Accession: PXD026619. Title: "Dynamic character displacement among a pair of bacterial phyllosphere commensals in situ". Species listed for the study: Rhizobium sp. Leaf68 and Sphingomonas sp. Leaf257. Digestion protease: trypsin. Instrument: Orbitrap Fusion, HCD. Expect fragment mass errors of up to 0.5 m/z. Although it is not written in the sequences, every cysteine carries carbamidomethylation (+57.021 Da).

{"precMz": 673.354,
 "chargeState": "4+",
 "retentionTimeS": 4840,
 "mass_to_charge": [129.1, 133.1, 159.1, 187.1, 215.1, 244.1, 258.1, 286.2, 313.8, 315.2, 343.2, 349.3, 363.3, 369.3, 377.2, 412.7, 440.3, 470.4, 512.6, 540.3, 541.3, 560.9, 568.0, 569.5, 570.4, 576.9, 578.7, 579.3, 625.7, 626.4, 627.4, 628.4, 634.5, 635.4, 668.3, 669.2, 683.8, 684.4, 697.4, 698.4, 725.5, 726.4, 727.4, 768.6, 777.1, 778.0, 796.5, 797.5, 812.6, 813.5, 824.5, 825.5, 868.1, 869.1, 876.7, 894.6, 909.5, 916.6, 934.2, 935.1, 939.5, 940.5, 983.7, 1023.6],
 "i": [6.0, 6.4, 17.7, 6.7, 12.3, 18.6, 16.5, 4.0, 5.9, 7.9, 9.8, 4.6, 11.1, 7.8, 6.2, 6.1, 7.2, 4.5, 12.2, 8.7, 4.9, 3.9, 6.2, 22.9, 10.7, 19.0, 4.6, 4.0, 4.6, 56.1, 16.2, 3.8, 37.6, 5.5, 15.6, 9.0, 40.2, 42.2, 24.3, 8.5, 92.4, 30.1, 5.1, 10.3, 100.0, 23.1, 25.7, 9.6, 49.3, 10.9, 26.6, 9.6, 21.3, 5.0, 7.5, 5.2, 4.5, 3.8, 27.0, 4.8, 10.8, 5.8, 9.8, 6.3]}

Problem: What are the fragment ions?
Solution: 129.1 (a1), 159.1 (W immonium), 258.1 (y2-H2O), 313.8 (b6++), 363.3 (b7++), 369.3 (b3), 377.2 (y3), 440.3 (b4), 470.4 (b9++), 540.3 (y4), 560.9 (b11-H2O++), 569.5 (b5), 570.4 (b5 isotope), 576.9 (y9++), 626.4 (b6), 627.4 (b6 isotope), 634.5 (y10++), 668.3 (y5), 669.2 (y5 isotope), 683.8 (y11++), 697.4 (a7), 725.5 (b7), 726.4 (b7 isotope), 777.1 (y12++), 796.5 (y6), 797.5 (y6 isotope), 812.6 (y13++), 824.5 (b8), 825.5 (b8 isotope), 876.7 (y14++), 909.5 (y7), 934.2 (y15++), 939.5 (b9), 940.5 (b9 isotope), 983.7 (y16++), 1023.6 (y8)

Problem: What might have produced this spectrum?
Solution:
* RLVAEGVVDQAWVDENIKQYTTR	0.99

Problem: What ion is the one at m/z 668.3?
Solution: Ion y5 is the peak at m/z 668.3: the last 5 residues (QYTTR), charge 1+.

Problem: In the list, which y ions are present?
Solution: y3, y4, y5, y6, y7, y8, y9, y10, y11, y12, y13, y14, y15 and y16.

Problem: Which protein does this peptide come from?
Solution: 2-oxoglutarate dehydrogenase E1 component (N4G62_02840, A0ABU5LM14, Sphingomonas sanguinis), residues 515 to 537.